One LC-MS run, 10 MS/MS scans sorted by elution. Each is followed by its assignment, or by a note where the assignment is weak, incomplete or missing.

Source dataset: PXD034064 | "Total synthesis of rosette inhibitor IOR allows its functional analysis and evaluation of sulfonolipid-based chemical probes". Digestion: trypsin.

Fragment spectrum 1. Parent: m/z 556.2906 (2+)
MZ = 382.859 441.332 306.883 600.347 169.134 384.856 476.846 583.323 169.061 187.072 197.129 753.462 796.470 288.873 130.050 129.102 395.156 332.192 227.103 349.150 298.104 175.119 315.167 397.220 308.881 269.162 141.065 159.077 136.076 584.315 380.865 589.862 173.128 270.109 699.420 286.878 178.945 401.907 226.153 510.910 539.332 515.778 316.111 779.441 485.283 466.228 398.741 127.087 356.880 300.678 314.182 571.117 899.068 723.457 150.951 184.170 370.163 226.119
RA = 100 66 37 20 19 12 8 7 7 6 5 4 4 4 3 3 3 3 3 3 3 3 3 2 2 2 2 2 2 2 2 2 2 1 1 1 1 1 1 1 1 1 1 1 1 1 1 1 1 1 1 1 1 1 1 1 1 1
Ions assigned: 129.102: y1-H2O, 159.077: a2, 169.061: b2-H2O, 187.072: b2, 298.104: b3-H2O, 300.678: y5(2+), 314.182: y3-H2O, 315.167: y3-NH3, 316.111: b3, 332.192: y3, 395.156: b4-H2O, 398.741: y7(2+), 485.283: y4-H2O, 583.323: y5-NH3, 600.347: y5, 699.420: y6, 779.441: y7-NH3, 796.470: y7
Rank 1: EGEPVPK[+43.0058]QGK
Confidence: 90%
Error: -0.3 ppm
Protein match: Myosin (PTSG_02918, F2U3Q4)
Precursor neutral mass: 1110.567 Da

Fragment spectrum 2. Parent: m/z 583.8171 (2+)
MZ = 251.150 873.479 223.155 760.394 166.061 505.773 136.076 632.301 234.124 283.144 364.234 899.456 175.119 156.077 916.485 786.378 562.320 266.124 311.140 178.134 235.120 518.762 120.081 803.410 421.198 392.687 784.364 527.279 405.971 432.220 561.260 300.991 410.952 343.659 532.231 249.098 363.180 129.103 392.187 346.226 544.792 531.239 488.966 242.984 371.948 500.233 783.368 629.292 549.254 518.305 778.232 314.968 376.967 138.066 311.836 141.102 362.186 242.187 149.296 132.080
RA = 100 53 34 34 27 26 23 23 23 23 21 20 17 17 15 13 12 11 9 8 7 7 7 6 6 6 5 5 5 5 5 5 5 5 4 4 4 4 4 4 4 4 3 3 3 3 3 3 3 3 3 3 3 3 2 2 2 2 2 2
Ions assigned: 175.119: y1, 223.155: a2, 251.150: b2, 346.226: b3-H2O, 364.234: b3, 432.220: y3, 518.305: b4-NH3, 518.762: y8-NH3(2+), 527.279: y8(2+), 561.260: y4, 632.301: y5, 786.378: y6-NH3, 899.456: y7-NH3, 916.485: y7
Rank 1: LHLK[+43.0058]AEQER
Confidence: 90%
Error: -0.6 ppm
Protein match: Splicing factor Prp8 (PTSG_00100, F2TVI8)
Precursor neutral mass: 1165.620 Da

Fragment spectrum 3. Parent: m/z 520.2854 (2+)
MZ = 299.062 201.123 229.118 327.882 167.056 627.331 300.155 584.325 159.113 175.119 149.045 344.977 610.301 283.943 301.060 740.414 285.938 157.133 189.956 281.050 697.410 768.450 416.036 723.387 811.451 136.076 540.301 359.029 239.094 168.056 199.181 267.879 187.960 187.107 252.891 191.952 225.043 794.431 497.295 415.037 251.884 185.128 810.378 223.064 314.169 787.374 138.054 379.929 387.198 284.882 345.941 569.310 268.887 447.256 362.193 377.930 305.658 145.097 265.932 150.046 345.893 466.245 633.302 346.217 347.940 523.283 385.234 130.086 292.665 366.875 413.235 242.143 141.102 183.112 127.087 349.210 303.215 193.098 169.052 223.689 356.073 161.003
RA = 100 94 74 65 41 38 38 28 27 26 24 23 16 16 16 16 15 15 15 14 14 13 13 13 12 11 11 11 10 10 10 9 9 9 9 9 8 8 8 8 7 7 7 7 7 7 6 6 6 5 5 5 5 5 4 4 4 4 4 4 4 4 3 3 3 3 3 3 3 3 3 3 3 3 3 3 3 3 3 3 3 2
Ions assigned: 175.119: y1, 201.123: a2, 229.118: b2, 300.155: b3, 305.658: y5-NH3(2+), 314.169: y5(2+), 346.217: y2, 362.193: y6-NH3(2+), 413.235: b4, 466.245: y3-NH3, 540.301: y4, 610.301: y5-NH3, 627.331: y5, 723.387: y6-NH3, 740.414: y6, 794.431: y7-NH3, 811.451: y7
Rank 1: DLALSGHK[+43.0058]R
Confidence: 90%
Error: -0.8 ppm
Protein match: Uncharacterized protein (PTSG_05167, F2UAP8)
Precursor neutral mass: 1038.556 Da

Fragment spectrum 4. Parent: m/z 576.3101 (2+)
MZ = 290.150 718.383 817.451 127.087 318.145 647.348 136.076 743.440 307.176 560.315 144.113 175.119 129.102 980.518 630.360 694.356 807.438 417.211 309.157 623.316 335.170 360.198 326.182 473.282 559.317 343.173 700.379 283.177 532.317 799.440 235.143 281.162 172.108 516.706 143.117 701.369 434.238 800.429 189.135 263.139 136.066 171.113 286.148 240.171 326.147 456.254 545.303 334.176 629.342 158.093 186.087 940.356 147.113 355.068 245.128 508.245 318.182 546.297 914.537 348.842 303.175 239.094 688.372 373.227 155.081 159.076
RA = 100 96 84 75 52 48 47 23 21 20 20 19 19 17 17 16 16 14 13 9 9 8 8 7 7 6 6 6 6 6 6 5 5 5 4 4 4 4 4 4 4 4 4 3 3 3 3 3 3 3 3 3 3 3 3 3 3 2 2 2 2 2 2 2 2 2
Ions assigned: 136.076: Imm-Y, 143.117: internal VA-CO, 144.113: a1, 158.093: y1-NH3, 159.076: internal AS, 171.113: internal VA, 175.119: y1, 186.087: internal GQ, 235.143: internal YV-CO, 263.139: internal YV, 286.148: y2-NH3, 303.175: y2, 307.176: a2, 318.145: b2-NH3, 334.176: internal YVA, 335.170: b2, 343.173: y3-NH3, 360.198: y3, 417.211: b3-NH3, 434.238: b3, 456.254: y4-NH3, 473.282: y4, 560.315: y5, 629.342: y6-H2O, 647.348: y6, 700.379: y7-H2O, 718.383: y7, 799.440: y8-H2O, 800.429: y8-NH3, 817.451: y8, 980.518: y9
Rank 1: K[+43.0058]YVASSLGQR
Confidence: 75%
Lower-ranked matches: [+43.0058]-KYVASSLGQR (15%)
Positional isomers that this scan does not fully resolve.
Protein match: Dynein (PTSG_09935, F2UNK1)
Precursor neutral mass: 1150.606 Da

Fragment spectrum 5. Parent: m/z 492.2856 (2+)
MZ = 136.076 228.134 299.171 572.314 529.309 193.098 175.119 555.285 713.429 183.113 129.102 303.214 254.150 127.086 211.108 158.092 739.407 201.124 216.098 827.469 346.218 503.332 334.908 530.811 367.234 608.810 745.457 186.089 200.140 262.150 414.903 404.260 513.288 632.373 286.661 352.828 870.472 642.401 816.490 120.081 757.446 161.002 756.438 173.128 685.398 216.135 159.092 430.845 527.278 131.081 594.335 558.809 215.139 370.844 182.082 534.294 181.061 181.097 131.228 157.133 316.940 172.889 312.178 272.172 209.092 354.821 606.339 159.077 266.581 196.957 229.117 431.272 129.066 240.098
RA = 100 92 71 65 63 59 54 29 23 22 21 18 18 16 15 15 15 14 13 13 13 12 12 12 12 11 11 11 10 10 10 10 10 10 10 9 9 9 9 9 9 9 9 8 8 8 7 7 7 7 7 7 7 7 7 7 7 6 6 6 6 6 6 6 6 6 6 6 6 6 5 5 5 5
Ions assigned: 158.092: y1-NH3, 175.119: y1, 200.140: a2, 211.108: b2-NH3, 228.134: b2, 286.661: y4(2+), 299.171: b3, 346.218: y2, 555.285: y4-NH3, 572.314: y4, 685.398: y5, 739.407: y6-NH3, 756.438: y6, 870.472: y7
Rank 1: INALPEK[+43.0058]R
Confidence: 90%
Error: +0.7 ppm
Protein match: ubiquitinyl hydrolase 1 (PTSG_07883, F2UGL5)
Precursor neutral mass: 982.557 Da

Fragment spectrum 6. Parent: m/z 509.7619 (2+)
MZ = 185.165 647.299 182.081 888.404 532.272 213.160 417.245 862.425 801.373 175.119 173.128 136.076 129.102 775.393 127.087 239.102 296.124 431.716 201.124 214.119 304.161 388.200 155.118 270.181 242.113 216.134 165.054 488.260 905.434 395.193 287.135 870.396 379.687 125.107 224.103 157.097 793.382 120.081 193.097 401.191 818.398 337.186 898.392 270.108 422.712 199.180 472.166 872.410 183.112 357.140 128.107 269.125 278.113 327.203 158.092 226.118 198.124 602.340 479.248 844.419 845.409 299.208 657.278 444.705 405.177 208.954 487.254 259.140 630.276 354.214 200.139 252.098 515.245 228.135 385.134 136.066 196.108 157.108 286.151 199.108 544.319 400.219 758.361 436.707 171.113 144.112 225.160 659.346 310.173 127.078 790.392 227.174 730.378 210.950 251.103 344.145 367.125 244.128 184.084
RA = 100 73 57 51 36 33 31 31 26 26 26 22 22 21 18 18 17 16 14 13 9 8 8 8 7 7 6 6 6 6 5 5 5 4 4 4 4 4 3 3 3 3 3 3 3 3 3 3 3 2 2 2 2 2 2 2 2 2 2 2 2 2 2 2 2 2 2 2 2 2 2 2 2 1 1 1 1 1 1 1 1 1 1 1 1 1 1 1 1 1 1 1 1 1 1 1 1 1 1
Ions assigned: 129.102: a1, 157.097: b1, 157.108: y1-H2O, 158.092: y1-NH3, 175.119: y1, 216.134: a2, 226.118: b2-H2O, 244.128: b2, 286.151: y2-H2O, 287.135: y2-NH3, 304.161: y2, 344.145: internal DDI, 354.214: b3-H2O, 379.687: y6-NH3(2+), 388.200: y6(2+), 400.219: y3-NH3, 417.245: y3, 431.716: y7(2+), 487.254: b4, 515.245: y4-NH3, 532.272: y4, 630.276: y5-NH3, 647.299: y5, 758.361: y6-NH3, 775.393: y6, 862.425: y7
Rank 1: [+43.0058]-LSKDDIER
Confidence: 90%
Error: +0.2 ppm
Protein match: Hsc70-4 (PTSG_03754, F2U6H4)
Precursor neutral mass: 1017.509 Da

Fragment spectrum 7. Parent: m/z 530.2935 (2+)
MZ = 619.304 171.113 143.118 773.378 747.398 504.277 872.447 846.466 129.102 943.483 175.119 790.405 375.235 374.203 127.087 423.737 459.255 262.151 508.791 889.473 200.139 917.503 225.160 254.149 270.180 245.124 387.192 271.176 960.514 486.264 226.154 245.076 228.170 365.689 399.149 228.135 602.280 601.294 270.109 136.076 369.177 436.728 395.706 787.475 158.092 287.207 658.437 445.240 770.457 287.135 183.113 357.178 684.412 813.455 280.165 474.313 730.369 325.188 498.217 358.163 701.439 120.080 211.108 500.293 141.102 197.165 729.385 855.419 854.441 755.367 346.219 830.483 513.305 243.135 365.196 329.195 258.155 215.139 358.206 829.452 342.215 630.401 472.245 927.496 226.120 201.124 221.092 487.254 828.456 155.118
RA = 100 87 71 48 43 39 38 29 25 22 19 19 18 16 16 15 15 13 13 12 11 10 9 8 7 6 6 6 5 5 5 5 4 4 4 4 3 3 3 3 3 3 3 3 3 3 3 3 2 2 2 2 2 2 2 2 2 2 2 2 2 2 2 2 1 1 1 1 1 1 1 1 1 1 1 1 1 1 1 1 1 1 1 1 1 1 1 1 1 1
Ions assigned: 143.118: internal AV-CO, 158.092: y1-NH3, 171.113: internal AV, 175.119: y1, 183.113: internal IS-H2O, 201.124: internal IS, 215.139: internal EI-CO, 228.170: internal VK, 243.135: internal EI, 245.076: internal DE, 245.124: y2-NH3, 262.151: y2, 358.163: internal DEI, 358.206: y3-NH3, 365.196: y6-H2O(2+), 365.689: y6-NH3(2+), 374.203: y6(2+), 375.235: y3, 423.737: y7(2+), 459.255: y8(2+), 486.264: y4-H2O, 487.254: y4-NH3, 504.277: y4, 601.294: y5-H2O, 602.280: y5-NH3, 619.304: y5, 729.385: y6-H2O, 730.369: y6-NH3, 747.398: y6, 828.456: y7-H2O, 846.466: y7, 917.503: y8
Rank 1: [+43.0058]-VAVKDEISR
Confidence: 65%
Lower-ranked matches: VAVK[+43.0058]DEISR (20%)
Positional isomers that this scan does not fully resolve.
Protein match: ubiquitinyl hydrolase 1 (PTSG_09392, F2UMH7)
Precursor neutral mass: 1058.572 Da

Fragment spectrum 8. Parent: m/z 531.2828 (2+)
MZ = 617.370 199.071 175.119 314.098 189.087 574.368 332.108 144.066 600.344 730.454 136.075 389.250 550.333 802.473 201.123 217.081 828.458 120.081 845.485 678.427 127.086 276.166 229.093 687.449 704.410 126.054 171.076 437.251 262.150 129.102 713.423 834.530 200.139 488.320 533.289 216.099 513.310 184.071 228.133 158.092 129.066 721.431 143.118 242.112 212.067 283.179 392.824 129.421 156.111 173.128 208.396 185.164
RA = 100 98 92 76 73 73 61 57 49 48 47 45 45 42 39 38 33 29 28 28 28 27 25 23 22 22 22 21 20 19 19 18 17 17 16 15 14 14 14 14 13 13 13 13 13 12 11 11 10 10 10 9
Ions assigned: 158.092: y1-NH3, 175.119: y1, 189.087: a2, 199.071: b2-H2O, 217.081: b2, 276.166: y2, 314.098: b3-H2O, 332.108: b3, 389.250: y3, 600.344: y5-NH3, 617.370: y5, 713.423: y6-NH3, 730.454: y6, 828.458: y7-NH3, 845.485: y7
Rank 1: DTDLGK[+43.0058]LTR
Confidence: 90%
Error: -0.2 ppm
Protein match: Alanine--tRNA ligase (PTSG_10699, F2UQ47)
Precursor neutral mass: 1060.551 Da

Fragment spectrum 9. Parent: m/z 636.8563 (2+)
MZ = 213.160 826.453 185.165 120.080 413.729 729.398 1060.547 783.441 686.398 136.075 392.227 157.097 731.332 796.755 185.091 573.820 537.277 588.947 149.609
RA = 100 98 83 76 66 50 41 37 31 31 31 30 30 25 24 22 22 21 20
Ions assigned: 120.080: Imm-F, 157.097: internal SP-CO, 185.091: internal SP, 185.165: a2, 213.160: b2, 413.729: y8(2+), 729.398: y7, 826.453: b9, 1060.547: y10
Rank 1: VIFSPPGAGK[+43.0058]TR
Confidence: 40%
Precursor neutral mass: 1271.698 Da

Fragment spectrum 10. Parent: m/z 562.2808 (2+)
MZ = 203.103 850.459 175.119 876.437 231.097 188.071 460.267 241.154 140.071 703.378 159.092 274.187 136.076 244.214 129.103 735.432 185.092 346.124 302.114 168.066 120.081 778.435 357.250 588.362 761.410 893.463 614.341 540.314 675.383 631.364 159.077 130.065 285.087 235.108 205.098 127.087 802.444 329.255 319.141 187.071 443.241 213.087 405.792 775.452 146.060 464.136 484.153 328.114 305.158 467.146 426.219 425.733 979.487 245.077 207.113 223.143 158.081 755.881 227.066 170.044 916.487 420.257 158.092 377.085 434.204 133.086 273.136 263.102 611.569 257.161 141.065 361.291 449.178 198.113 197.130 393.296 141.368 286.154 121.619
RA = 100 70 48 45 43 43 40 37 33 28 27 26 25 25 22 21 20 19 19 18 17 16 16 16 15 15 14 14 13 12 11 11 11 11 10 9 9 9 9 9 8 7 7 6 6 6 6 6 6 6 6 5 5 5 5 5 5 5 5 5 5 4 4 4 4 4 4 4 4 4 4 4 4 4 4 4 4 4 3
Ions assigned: 120.081: Imm-F, 158.092: y1-NH3, 159.092: Imm-W, 175.119: y1, 203.103: a2, 213.087: b2-H2O, 227.066: internal ED-H2O, 231.097: b2, 235.108: internal DF-CO, 245.077: internal ED, 257.161: y2-NH3, 263.102: internal DF, 274.187: y2, 286.154: internal WV, 328.114: b3-H2O, 346.124: b3, 434.204: internal DFK[+43.0058], 443.241: y3-NH3, 460.267: y3, 614.341: y4-NH3, 631.364: y4, 761.410: y5-NH3, 778.435: y5, 876.437: y6-NH3, 893.463: y6
Rank 1: TEDFK[+43.0058]WVR
Confidence: 90%
Error: +1.1 ppm
Protein match: Dynein heavy chain, cytoplasmic (PTSG_06350, F2UCN3)
Precursor neutral mass: 1122.547 Da